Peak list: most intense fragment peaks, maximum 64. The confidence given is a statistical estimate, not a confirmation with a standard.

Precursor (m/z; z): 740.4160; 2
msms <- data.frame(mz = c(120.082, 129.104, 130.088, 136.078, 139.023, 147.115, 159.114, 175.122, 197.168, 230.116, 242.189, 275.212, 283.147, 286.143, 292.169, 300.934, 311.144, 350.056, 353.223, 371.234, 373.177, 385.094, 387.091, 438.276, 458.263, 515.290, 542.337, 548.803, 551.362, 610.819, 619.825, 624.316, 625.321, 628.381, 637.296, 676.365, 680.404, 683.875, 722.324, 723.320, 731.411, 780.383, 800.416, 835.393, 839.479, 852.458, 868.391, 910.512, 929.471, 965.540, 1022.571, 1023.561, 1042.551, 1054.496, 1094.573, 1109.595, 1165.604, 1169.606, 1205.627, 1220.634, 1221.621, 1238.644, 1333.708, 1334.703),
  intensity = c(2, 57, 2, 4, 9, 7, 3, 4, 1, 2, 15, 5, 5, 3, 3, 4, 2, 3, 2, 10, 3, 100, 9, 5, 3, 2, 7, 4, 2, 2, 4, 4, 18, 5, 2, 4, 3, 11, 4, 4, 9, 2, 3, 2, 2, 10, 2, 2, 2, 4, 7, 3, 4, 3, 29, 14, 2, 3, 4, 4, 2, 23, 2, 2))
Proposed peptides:
1. LKESGLGDEIYKK (50%)
2. LKESGIGDEIYKK (50%)
I/L variants: identical fragment masses.
Precursor neutral mass: 1478.817 Da
Marked peaks for the leading candidate:
* 129.10 = y1-H2O+
* 130.09 = y1-NH3+
* 136.08 = Imm-Y
* 147.12 = y1+
* 242.19 = b2+
* 275.21 = y2+
* 286.14 = int(LGD)
* 353.22 = b3-H2O+
* 371.23 = b3+
* 438.28 = y3+
* 458.26 = b4+
* 515.29 = b5+
* 551.36 = y4+
* 610.82 = y11-H2O++
* 619.83 = y11++
* 628.38 = b6+
* 680.40 = y5+
* 683.88 = y12++
* 731.41 = precursor-H2O++
* 800.42 = b8+
* 852.46 = y7+
* 929.47 = b9+
* 965.54 = y8+
* 1022.57 = y9+
* 1042.55 = b10+
* 1109.60 = y10+
* 1205.63 = b11+
* 1220.63 = y11-H2O+
* 1221.62 = y11-NH3+
* 1238.64 = y11+
* 1333.71 = b12+
* 1334.70 = b12+ iso1

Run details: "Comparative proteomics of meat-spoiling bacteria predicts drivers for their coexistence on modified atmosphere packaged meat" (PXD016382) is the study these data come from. Sample conditions: material: bacterial cells; medium: meat simulation medium; time: exponential growth phase. The protease used was trypsin. The mass spectrometer used was Q Exactive HF-X, with HCD as the fragmentation method.